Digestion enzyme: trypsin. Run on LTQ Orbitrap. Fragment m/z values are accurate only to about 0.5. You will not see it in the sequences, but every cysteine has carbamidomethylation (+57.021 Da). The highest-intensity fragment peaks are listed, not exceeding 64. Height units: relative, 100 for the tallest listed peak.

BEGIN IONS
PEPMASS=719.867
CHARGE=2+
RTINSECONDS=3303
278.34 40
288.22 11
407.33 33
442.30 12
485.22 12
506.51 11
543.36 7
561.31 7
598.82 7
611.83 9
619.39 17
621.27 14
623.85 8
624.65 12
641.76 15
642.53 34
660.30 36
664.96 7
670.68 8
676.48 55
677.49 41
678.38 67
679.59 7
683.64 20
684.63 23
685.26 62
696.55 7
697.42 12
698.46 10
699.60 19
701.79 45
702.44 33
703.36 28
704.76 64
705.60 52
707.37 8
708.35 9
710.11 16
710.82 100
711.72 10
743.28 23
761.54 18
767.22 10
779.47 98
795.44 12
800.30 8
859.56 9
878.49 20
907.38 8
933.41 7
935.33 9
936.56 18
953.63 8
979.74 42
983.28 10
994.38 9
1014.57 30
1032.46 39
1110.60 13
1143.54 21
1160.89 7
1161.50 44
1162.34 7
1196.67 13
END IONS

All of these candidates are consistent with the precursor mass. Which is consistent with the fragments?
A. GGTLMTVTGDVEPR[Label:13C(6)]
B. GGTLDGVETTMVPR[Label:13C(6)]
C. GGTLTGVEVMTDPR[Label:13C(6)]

Choose A, GGTLMTVTGDVEPR[Label:13C(6)]. The number of matched b and y ions is 16 for A, 5 for B and 4 for C.

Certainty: 0.99
Peak assignments: 278.34 y2, 407.33 y3, 442.30 b5-18, 506.51 y4, 543.36 b6-18, 561.31 b6, 621.27 y5, 660.30 b7, 678.38 y6, 710.82 parent-18^2, 743.28 b8-18, 761.54 b8, 779.47 y7, 800.30 b9-18, 878.49 y8, 933.41 b10, 979.74 y9, 1014.57 b11-18, 1032.46 b11, 1110.60 y10, 1143.54 b12-18, 1161.50 b12, 1162.34 b12 isotope